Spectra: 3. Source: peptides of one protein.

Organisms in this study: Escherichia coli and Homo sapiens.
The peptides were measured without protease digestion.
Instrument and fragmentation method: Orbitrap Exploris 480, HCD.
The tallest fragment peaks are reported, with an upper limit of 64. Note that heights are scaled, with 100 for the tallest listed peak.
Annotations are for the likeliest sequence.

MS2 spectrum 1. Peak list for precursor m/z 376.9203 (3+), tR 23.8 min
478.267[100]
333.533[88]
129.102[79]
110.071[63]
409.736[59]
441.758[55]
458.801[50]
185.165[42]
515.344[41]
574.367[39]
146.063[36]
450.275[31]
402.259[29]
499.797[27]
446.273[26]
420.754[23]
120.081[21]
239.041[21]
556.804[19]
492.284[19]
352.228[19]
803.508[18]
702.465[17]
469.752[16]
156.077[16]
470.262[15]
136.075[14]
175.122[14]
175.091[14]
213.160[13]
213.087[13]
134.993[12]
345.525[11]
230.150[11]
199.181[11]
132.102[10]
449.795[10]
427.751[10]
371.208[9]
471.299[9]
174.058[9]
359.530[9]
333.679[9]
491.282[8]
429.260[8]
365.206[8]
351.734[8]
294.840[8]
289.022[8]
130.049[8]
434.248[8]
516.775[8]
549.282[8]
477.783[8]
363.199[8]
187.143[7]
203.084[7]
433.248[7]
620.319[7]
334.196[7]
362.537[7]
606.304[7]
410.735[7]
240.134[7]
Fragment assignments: y1 = 175.122, a2 = 185.165, b2 = 213.160, y6(2+) = 351.734, y7(2+) = 402.259, y4 = 446.273, y8-H2O(2+) = 449.795, y8(2+) = 458.801, y9(2+) = 515.344, y5 = 574.367, y6 = 702.465, y7 = 803.508
Potential peptides: {"VLLTKKSLAR": "99%"}

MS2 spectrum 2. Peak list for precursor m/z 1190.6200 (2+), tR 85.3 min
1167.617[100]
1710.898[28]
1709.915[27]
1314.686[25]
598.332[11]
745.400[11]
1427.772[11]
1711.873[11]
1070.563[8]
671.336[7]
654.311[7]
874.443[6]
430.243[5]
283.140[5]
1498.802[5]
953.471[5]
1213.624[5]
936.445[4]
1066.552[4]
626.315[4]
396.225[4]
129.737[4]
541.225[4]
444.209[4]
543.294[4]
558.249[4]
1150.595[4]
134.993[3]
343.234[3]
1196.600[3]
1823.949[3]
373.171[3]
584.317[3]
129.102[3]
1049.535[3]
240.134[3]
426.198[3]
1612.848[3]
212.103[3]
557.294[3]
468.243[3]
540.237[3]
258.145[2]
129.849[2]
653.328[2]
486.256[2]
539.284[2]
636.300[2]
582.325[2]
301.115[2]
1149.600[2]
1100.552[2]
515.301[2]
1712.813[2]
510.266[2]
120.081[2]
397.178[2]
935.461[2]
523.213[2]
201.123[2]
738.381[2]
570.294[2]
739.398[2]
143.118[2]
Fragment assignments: immonium F = 120.081, b2 = 201.123, NP internal = 212.103, b3-H2O = 240.134, b3 = 258.145, ANP internal = 283.140, DAN internal = 301.115, SGID internal = 373.171, PNAL internal = 396.225, y4 = 430.243, b5-H2O = 468.243, b5 = 486.256, b6-H2O = 539.284, PNALF internal = 543.294, b6 = 557.294, PPVEF internal = 570.294, y11(2+) = 584.317, y6 = 598.332, b7-H2O = 653.328, b7-NH3 = 654.311, b7 = 671.336, y7 = 745.400, y8 = 874.443, b10-H2O = 935.461, b10-NH3 = 936.445, b10 = 953.471, b11-NH3 = 1049.535, b11 = 1066.552, y10 = 1070.563, y11-H2O = 1149.600, y11-NH3 = 1150.595, y11 = 1167.617, b12-NH3 = 1196.600, b12 = 1213.624, y12 = 1314.686, y13 = 1427.772, y14 = 1498.802, y15 = 1612.848, y16 = 1709.915, y17 = 1823.949
Potential peptides: {"LSGIDANPNALFPPVEFPAPRGT": "99%"}

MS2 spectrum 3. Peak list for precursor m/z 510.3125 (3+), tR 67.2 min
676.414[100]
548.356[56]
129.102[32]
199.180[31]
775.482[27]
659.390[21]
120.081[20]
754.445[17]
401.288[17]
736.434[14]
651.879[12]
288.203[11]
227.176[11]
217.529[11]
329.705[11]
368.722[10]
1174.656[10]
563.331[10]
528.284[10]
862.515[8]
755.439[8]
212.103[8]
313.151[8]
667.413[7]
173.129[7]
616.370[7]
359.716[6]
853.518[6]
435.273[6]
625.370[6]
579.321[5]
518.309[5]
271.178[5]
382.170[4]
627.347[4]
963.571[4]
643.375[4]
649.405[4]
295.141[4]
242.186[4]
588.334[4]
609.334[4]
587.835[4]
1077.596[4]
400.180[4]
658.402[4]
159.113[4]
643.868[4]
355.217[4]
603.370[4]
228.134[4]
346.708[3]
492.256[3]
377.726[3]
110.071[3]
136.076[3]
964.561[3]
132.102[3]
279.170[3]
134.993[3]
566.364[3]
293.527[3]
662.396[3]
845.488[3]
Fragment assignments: immonium F = 120.081, y1 = 132.102, a2 = 199.180, PN internal = 212.103, b2 = 227.176, VQ internal = 228.134, LK internal = 242.186, y2-NH3 = 271.178, y2 = 288.203, PNT-H2O internal = 295.141, PNT internal = 313.151, b7-H2O(2+) = 368.722, b7(2+) = 377.726, PNTS internal = 400.180, y3 = 401.288, y4 = 548.356, b5 = 566.364, y10-NH3(2+) = 579.321, y10(2+) = 587.835, y10(2+)+i = 588.334, b6-H2O = 649.405, y11(2+) = 651.879, y5-NH3 = 659.390, b6 = 667.413, y5 = 676.414, b7-H2O = 736.434, b7 = 754.445, y6 = 775.482, y7-NH3 = 845.488, b8 = 853.518, y7 = 862.515, y9 = 1077.596, y10 = 1174.656
Potential peptides: {"LLKPNTSVQFLRL": "99%"}

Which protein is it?
Fatty acid synthase (FASN, P49327, Homo sapiens).